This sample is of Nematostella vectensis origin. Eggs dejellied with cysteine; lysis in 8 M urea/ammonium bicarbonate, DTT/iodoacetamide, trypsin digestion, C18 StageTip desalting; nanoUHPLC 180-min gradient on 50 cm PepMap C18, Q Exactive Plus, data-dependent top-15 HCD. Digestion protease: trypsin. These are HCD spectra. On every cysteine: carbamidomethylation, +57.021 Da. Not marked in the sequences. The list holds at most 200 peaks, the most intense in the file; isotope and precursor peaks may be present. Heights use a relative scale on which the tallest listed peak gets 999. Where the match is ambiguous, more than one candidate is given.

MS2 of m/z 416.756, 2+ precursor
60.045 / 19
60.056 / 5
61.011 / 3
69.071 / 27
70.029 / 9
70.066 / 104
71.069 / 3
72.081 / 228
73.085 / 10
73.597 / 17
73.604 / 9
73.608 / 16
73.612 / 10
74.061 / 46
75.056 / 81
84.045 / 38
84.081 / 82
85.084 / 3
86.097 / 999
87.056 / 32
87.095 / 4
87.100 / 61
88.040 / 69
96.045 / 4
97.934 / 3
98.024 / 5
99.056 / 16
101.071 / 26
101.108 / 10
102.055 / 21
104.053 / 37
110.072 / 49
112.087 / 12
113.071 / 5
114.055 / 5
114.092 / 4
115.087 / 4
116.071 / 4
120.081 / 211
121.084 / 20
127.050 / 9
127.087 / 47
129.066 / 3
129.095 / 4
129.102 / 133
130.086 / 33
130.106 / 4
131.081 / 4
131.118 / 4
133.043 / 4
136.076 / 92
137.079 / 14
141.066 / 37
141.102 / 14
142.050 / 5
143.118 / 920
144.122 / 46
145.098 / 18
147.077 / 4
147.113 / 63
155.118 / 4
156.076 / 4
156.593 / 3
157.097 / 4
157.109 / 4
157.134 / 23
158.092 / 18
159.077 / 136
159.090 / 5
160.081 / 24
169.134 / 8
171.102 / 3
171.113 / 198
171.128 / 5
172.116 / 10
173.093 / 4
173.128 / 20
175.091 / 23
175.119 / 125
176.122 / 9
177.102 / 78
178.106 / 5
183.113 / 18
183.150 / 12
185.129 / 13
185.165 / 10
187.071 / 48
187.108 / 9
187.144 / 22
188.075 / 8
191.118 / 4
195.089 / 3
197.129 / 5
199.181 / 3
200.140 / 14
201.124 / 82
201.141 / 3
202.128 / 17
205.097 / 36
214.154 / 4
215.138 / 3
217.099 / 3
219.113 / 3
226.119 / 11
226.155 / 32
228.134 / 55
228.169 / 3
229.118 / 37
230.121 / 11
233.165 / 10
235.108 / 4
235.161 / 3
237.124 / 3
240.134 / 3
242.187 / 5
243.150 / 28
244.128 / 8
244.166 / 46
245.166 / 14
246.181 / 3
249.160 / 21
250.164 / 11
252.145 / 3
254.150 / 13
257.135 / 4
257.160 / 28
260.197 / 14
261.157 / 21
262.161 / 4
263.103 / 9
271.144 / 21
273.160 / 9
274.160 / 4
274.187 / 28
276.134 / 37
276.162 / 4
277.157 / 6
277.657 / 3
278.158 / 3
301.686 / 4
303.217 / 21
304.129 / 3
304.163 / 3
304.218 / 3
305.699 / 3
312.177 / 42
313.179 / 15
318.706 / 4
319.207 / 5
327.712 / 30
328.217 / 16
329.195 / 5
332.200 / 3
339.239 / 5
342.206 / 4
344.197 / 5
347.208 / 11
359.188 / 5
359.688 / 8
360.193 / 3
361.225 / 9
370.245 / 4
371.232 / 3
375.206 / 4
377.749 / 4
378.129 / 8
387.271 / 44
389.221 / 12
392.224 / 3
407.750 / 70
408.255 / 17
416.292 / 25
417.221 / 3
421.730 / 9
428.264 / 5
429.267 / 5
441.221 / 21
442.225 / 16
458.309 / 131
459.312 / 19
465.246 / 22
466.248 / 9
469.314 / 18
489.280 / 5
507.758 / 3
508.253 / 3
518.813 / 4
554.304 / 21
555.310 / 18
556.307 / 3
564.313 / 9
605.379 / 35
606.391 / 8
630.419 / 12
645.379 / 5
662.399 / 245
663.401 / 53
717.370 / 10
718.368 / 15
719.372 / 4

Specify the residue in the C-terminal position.
Arginine, R.

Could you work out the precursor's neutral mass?
Taking the proton mass 1.00728 off the m/z and then multiplying by 2 gives 831.497 Da.

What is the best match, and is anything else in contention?
GIGFAIVR
Confidence: near certain, 99%

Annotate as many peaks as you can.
[(72.081, "imm V"), (73.085, "imm V 13C"), (86.097, "imm L/I"), (87.100, "imm L/I 13C"), (112.087, "imm R-NH3"), (120.081, "imm F"), (121.084, "imm F 13C"), (143.118, "a_2"), (144.122, "a_2 13C"), (157.109, "y_1-H2O"), (157.134, "AI-CO internal"), (158.092, "y_1-NH3"), (171.113, "b_2"), (172.116, "b_2 13C"), (175.119, "y_1"), (176.122, "y_1 13C"), (177.102, "GF-CO internal"), (178.106, "GF-CO internal 13C"), (185.129, "AI internal"), (191.118, "FA-CO internal"), (200.140, "a_3"), (201.141, "a_3 13C"), (205.097, "GF internal"), (219.113, "FA internal"), (228.134, "b_3"), (257.160, "y_2-NH3"), (274.187, "y_2"), (276.134, "GFA internal"), (332.200, "FAI internal"), (347.208, "a_4"), (370.245, "y_3-NH3"), (375.206, "b_4"), (387.271, "y_3"), (389.221, "IGFA internal"), (407.750, "parent-H2O++"), (408.255, "parent-H2O++ 13C"), (458.309, "y_4"), (459.312, "y_4 13C"), (605.379, "y_5"), (662.399, "y_6"), (663.401, "y_6 13C")]